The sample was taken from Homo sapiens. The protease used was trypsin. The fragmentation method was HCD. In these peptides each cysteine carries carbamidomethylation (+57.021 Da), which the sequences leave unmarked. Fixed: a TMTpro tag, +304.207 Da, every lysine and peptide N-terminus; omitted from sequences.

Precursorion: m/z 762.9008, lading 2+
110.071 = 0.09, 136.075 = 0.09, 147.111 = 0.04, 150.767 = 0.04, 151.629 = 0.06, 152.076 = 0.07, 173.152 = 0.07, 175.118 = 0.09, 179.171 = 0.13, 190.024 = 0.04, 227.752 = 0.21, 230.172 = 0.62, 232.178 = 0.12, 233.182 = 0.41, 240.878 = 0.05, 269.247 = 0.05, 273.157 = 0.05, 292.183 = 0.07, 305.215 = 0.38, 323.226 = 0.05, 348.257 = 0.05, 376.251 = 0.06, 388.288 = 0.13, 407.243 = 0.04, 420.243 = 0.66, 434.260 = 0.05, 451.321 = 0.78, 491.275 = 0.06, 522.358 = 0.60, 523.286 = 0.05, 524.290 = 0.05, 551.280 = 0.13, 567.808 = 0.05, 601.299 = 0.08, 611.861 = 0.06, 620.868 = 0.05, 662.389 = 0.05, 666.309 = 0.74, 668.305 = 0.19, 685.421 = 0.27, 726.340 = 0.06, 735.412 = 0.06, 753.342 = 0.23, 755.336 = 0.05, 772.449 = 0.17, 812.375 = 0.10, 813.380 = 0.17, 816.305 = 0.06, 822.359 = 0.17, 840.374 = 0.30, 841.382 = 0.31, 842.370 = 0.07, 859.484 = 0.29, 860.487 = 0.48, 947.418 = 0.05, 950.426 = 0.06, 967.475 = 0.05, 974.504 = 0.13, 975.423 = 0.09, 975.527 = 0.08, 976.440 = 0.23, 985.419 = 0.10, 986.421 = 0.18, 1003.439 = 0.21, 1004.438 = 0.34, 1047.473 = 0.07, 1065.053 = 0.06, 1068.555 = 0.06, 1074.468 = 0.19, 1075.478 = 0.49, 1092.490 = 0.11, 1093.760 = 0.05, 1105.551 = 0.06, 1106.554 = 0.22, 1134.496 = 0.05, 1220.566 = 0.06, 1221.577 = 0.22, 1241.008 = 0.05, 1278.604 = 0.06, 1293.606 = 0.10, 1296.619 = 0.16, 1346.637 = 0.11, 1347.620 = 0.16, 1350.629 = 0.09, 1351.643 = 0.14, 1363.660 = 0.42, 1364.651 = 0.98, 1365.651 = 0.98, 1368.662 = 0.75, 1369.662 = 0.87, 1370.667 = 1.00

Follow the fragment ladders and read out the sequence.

With m/z 762.9008 and charge 2+, the precursor has a neutral mass of 1523.787 Da.

For the y series, read from the C-terminus and start from water plus a proton (19.018):
y1 451.321: +432.303 = K(+304.21)
y2 522.358: +71.037 = A
y3 685.421: +163.063 = Y
y4 772.449: +87.028 = S
y5 859.484: +87.035 = S
y6 974.504: +115.020 = D
y7 1105.551: +131.047 = M
The last y ion falls 419.24 short of MH+, which corresponds to D with the terminal +304.21

From a start of one proton (1.007), the b ions read from the N-terminal end:
b1 420.243: +419.236 = D with the terminal +304.21
b2 551.280: +131.037 = M
b3 666.309: +115.029 = D
b4 753.342: +87.033 = S
b5 840.374: +87.032 = S
b6 1003.439: +163.065 = Y
b7 1074.468: +71.029 = A
From: last b ion; to: whole peptide (MH+ - H2O); difference: 432.32 = K(+304.21)

For the matched peptide, DMDSSYAK, the calculated mass is 1523.779 Da.

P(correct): 99%
Assigned peaks: 451.321 -> y1; 522.358 -> y2; 685.421 -> y3; 772.449 -> y4; 859.484 -> y5; 974.504 -> y6; 1105.551 -> y7; 420.243 -> b1; 551.280 -> b2; 666.309 -> b3; 753.342 -> b4; 840.374 -> b5; 1003.439 -> b6; 1074.468 -> b7; 822.359 -> b5-H2O; 985.419 -> b6-H2O; 523.286 -> a2; 812.375 -> a5; 136.075 -> imm Y; 305.215 -> tag ion; 841.382 -> b5 M+1